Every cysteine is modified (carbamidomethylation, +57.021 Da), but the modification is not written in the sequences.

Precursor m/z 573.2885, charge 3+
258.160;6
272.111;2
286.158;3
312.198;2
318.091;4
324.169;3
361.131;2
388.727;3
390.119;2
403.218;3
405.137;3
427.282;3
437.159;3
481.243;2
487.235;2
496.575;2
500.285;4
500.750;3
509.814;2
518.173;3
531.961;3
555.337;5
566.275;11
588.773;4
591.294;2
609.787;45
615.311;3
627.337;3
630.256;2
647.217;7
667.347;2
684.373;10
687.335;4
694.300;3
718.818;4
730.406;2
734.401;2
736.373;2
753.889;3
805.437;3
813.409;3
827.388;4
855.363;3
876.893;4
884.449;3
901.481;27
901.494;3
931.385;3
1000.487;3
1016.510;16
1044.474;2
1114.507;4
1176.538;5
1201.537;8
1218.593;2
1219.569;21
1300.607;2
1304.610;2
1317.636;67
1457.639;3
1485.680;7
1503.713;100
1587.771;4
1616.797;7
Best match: TLWVSDDAEEQRIR
Assignment confidence: very strong, 99%
Modifications: none
Theoretical neutral mass: 1716.8431 Da
Mass error: +0.3 ppm
Bonds covered: 7 of 13
Source protein: 2,3-dihydro-2,3-dihydroxybenzoate dehydrogenase (entA, P15047)
Protein positions: 184-197
Taxon: Escherichia coli
Order taken from the database: A8-R14
Ion assignments: int. SDD = 318.091; b(4) = 500.285; y(4)-NH3 = 555.337; y(9)²⁺ = 566.275; y(10)²⁺ = 609.787; y(5)-NH3 = 684.373; y(7)-NH3 = 884.449; y(7) = 901.481; y(8) = 1016.510; y(9)-NH3 = 1114.507; y(10)-NH3 = 1201.537; y(11)-NH3 = 1300.607; y(11) = 1317.636; y(12) = 1503.713; y(13) = 1616.797

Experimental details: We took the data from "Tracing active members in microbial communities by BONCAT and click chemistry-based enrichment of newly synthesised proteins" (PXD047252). The study's record names Saccharomyces cerevisiae and Escherichia coli str. K-12 substr. W3110. The study develops a workflow to enrich newly synthesised proteins labelled by BONCAT (azidohomoalanine) using click chemistry and streptavidin affinity capture for metaproteomics. It was tested on a mixture of AHA-labelled E. coli shifted from glucose to lactose and unlabelled yeast. It was then applied to a laboratory biogas reactor community shifted from glucose to ethanol. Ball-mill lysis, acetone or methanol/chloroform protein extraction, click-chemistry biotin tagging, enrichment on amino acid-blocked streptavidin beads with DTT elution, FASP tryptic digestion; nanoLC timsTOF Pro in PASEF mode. The proteins had been digested by trypsin. MS instrument: Bruker Daltonics timsTOF series.